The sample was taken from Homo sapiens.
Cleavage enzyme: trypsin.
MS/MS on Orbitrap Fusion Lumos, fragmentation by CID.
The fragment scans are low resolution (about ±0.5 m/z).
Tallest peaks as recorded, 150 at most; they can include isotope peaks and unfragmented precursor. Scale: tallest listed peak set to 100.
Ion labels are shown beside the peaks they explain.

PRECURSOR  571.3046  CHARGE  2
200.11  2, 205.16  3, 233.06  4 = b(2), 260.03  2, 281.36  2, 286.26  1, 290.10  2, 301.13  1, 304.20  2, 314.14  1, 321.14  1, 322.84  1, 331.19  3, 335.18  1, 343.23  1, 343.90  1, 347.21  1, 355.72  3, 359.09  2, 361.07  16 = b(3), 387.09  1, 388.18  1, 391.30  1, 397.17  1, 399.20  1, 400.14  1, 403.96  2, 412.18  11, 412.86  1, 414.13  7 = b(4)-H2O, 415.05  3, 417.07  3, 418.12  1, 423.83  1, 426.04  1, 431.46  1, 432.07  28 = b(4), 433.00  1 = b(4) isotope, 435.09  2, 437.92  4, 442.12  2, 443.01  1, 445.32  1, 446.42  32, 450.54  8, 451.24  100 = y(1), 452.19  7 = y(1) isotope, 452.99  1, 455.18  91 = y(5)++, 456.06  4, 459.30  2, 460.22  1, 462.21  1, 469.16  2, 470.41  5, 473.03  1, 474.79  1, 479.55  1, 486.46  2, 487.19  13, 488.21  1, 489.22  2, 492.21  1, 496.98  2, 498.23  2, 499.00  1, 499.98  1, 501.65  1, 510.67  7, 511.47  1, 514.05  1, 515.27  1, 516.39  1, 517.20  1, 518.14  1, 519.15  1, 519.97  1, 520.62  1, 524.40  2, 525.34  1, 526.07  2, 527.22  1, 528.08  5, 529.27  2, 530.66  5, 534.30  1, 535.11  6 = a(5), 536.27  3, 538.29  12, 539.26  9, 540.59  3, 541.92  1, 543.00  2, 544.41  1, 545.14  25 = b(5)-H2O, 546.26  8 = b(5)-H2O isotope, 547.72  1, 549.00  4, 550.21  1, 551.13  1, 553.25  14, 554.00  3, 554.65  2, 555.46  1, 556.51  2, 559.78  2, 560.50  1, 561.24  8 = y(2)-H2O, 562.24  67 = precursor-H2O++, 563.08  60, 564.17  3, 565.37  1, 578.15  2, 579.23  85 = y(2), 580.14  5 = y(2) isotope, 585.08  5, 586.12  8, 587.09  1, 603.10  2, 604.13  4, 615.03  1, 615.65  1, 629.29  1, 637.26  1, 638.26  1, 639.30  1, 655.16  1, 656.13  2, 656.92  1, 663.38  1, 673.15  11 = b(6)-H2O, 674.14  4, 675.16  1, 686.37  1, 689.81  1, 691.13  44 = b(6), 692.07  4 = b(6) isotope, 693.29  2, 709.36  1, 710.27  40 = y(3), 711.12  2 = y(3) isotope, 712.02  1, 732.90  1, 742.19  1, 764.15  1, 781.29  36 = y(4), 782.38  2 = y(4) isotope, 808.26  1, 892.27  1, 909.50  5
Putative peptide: TMQAMQK[TMTpro] 99%
PTMs: a TMTpro tag on K7; Molecular formula: C41[13C]7H85N11[15N]2O14S2; Theoretical neutral mass: 1140.5956 Da; Precursor mass error: -0.8 ppm; Backbone bonds with an ion: 5 of 6; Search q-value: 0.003; Measured neutral mass: 1140.595 Da